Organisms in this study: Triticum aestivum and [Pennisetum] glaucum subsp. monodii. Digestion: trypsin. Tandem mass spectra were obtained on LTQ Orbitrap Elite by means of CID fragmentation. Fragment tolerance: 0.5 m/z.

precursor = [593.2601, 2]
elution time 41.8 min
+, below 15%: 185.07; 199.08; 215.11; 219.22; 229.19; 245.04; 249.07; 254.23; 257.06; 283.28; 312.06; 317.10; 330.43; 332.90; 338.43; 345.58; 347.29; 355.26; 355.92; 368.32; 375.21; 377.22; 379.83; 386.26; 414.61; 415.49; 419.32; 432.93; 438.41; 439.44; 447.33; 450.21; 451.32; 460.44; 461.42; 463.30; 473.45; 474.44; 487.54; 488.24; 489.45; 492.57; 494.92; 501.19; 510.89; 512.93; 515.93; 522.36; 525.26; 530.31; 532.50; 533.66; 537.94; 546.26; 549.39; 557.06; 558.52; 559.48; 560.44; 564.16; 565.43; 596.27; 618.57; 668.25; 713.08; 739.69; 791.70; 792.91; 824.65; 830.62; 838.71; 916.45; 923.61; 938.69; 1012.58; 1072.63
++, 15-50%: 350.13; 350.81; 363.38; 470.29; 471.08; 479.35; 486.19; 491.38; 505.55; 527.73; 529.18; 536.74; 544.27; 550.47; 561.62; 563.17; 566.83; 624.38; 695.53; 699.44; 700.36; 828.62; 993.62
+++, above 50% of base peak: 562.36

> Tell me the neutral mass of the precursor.
Applying (m/z − 1.00728) × 2 yields 1184.506 Da.

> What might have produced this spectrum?
- (ac)-ADEEHAQTSR - almost certain

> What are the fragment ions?
| m/z | ion |
|---|---|
| 229.19 | b2 |
| 330.43 | a3 |
| 363.38 | y3 |
| 473.45 | y4-H2O |
| 479.35 | y8++ |
| 487.54 | b4 |
| 491.38 | y4 |
| 492.57 | y4 13C |
| 536.74 | y9++ |
| 562.36 | y5 |
| 563.17 | y5 13C |
| 624.38 | b5 |
| 695.53 | b6 |
| 699.44 | y6 |
| 700.36 | y6 13C |
| 828.62 | y7 |
| 993.62 | b9-H2O |
| 1072.63 | y9 |

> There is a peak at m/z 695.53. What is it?
You are looking at b6 at m/z 695.53, which corresponds to the first 6 residues (ADEEHA), charge 1+.

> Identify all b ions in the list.
b2, b4, b5 and b6.

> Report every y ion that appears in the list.
y3, y4, y5, y6, y7, y8 and y9.